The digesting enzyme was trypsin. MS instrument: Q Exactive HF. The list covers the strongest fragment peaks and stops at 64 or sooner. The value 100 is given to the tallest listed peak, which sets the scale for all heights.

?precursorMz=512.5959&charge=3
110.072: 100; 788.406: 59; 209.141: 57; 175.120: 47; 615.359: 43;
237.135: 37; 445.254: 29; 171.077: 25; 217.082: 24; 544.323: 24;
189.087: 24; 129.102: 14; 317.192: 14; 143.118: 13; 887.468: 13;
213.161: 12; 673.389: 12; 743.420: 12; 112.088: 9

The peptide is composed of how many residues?
15 residues.

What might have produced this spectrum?
TDSTSLSTQAVQAAR (very strong, 99%)

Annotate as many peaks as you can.
112.09 imm R-NH3, 175.12 y1, 189.09 a2, 217.08 b2, 317.19 y3, 445.25 y4, 544.32 y5, 615.36 y6, 743.42 y7

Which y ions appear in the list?
y1, y3, y4, y5, y6 and y7.

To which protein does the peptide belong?
Type I DNA topoisomerase (topA, A0ACD4B3D9, Microbacterium maritypicum), residues 322 to 336; the same sequence is also encoded elsewhere (other genes: 1).

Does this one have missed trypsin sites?
Missed cleavages: none.